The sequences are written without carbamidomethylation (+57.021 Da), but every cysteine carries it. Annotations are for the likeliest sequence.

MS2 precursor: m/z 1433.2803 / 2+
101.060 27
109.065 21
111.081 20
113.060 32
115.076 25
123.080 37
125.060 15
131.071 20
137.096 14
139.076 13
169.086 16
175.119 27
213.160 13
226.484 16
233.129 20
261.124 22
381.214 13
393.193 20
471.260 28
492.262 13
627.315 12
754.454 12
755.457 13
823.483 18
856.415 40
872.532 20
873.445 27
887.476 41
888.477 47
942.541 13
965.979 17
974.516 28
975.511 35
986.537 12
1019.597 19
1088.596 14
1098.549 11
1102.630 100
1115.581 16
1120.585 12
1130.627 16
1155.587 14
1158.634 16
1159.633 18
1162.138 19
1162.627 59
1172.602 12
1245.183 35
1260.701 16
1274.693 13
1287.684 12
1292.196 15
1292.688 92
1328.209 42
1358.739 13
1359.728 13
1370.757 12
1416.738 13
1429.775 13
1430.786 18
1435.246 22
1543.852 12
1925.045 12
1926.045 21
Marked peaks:
- 175.119: y1 +R
- 393.193: y3 +AM[Oxidation]
- 492.262: y4 +V
- 887.476: y8
- 974.516: y9 +S
- 1158.634: y11 +AL
- 213.160: b2 +VI
- 754.454: b7
- 942.541: b9 +ST
- 823.483: b8-H2O
- 975.511: y9 13C
- 1159.633: y11 13C
Top candidate: VIAPYPLSTPVADIAAQALSPQGIVAM[Oxidation]R [strong]
Mods: oxidation on M27 | Elemental formula: C129H213N33O38S | Calculated monoisotopic mass: 2864.5470 Da | Mass error: -0.3 ppm | Bond coverage: 9 of 27 | Neutral mass: 2864.546 Da | Residues whose order the peaks leave open: V1-I2, A3-L7, S8-T9, P10-Q17, A18-L19, P21-I24, A26-M27

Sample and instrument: Enzyme: trypsin. Data were collected with HCD fragmentation on Orbitrap Exploris 480.